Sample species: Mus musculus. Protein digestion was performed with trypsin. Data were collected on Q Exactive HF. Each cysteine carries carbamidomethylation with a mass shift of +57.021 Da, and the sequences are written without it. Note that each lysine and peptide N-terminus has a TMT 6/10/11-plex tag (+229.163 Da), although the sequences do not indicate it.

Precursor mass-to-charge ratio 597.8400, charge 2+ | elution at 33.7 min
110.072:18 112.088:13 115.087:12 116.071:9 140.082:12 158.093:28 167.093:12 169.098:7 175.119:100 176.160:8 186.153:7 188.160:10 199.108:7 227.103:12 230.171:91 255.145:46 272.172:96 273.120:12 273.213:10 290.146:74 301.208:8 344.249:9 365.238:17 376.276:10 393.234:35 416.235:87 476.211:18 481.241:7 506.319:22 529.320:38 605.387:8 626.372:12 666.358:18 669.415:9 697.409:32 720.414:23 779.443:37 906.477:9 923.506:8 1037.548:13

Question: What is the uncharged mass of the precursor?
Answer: The value is 1193.665 Da, the product of (m/z − 1.00728) and 2.

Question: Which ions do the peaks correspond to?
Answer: 112.088 [Imm-R-NH3] | 158.093 [y1-NH3+] | 169.098 [int. PA] | 175.119 [y1+] | 199.108 [int. PE-CO] | 227.103 [int. PE] | 230.171 [tag ion] | 255.145 [y2-NH3+] | 272.172 [y2+] | 273.213 [a1+] | 301.208 [b1+] | 416.235 [b2+] | 481.241 [y4-NH3+] | 529.320 [b3+] | 626.372 [b4+] | 666.358 [y6+] | 669.415 [a5+] | 697.409 [b5+] | 779.443 [y7+] | 923.506 [b7+]

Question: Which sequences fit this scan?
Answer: ADLPAPEPR
P(correct): 0.99
Apparently also in the isolation window: YIVDADDR (2+, m/z 598.31): 290.146 [y2+] | 476.211 [y4+] | 506.319 [b2+] | 605.387 [b3+] | 720.414 [b4+] | 906.477 [b6+]